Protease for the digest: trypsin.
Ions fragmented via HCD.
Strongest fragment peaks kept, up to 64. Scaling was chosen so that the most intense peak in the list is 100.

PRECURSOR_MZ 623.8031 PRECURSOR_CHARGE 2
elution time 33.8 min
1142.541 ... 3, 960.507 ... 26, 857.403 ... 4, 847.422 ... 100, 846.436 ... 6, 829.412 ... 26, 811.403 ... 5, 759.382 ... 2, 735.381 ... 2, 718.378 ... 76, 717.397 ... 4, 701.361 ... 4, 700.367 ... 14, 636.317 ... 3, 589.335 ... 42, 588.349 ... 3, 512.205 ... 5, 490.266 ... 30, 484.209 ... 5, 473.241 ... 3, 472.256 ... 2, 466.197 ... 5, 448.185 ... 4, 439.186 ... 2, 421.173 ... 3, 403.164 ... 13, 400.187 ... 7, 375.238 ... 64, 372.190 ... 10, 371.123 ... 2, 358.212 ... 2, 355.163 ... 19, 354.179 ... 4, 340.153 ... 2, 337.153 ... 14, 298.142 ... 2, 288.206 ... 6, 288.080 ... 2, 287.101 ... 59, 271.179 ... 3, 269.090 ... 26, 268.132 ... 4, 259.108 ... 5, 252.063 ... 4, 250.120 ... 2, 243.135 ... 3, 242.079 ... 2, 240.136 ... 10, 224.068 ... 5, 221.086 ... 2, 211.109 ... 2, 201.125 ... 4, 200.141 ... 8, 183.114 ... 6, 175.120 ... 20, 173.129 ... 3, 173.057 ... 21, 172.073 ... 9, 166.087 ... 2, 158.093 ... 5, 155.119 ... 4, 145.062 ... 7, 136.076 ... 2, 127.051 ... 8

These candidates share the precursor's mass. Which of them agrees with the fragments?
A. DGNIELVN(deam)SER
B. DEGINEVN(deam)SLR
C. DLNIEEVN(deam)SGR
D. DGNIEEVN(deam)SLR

The answer is D, DGNIEEVN(deam)SLR. Matched b and y ions: 7 for A, 6 for B, 1 for C and 11 for D.

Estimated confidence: 0.99
Fragment annotation: 175.120 -> y1; 288.206 -> y2; 375.238 -> y3; 490.266 -> y4; 589.335 -> y5; 718.378 -> y6; 847.422 -> y7; 960.507 -> y8; 173.057 -> b2; 287.101 -> b3; 400.187 -> b4; 158.093 -> y1-NH3; 271.179 -> y2-NH3; 358.212 -> y3-NH3; 472.256 -> y4-H2O; 473.241 -> y4-NH3; 700.367 -> y6-H2O; 829.412 -> y7-H2O; 269.090 -> b3-H2O; 512.205 -> b5-NH3; 145.062 -> a2; 259.108 -> a3; 372.190 -> a4; 172.073 -> int GN; 173.129 -> int SL-CO; 183.114 -> int SL-H2O; 201.125 -> int SL; 243.135 -> int IE